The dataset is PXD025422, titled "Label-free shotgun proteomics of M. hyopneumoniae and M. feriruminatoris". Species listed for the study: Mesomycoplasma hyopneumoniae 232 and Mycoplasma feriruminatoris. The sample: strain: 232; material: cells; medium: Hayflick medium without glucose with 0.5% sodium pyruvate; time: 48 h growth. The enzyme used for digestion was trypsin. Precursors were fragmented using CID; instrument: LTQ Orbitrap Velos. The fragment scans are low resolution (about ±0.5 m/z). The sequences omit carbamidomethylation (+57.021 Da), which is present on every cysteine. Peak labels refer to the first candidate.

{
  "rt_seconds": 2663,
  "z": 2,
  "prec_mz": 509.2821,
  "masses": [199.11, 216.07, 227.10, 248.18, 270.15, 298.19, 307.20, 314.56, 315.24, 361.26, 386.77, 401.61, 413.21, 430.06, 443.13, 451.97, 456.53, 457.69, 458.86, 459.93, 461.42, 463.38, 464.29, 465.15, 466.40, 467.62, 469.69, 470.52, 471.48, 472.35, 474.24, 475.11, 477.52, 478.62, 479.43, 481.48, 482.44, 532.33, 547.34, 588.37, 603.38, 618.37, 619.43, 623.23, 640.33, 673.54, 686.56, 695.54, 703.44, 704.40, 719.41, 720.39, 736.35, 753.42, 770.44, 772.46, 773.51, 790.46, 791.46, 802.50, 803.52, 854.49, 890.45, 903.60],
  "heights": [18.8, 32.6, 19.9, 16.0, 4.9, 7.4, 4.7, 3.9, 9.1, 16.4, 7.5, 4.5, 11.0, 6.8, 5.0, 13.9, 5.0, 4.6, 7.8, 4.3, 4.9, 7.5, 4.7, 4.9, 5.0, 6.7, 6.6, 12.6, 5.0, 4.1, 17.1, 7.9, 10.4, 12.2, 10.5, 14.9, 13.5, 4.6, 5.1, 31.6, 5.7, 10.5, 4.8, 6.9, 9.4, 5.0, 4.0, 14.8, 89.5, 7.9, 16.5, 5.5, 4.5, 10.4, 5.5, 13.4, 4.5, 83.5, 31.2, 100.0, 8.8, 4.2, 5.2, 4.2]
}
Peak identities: y2 (248.18), y3 (361.26), y4 (474.24), y5 (588.37), y6 (703.44), y7 (802.50), y8++ (458.86), b2 (216.07), b3 (315.24), b7 (770.44), b2-NH3 (199.11), b3-NH3 (298.19), b4-NH3 (413.21), b6-NH3 (640.33), b7-NH3 (753.42), b8-NH3 (854.49), y6 M+1 (704.40), y7 M+1 (803.52)
Rank 1: TNVDNIITK (prob. 99%)
Molecular formula: C43H76N12O16
Monoisotopic mass: 1016.5502 Da
Precursor mass error: -0.6 ppm
Intensity explained: 47%
Bonds covered: 7 of 8
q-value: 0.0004
Protein: DUF1410 domain-containing protein (mhp446, Q600K9)
Location: 2043-2051
Organism: Mesomycoplasma hyopneumoniae
Neutral mass: 1016.550 Da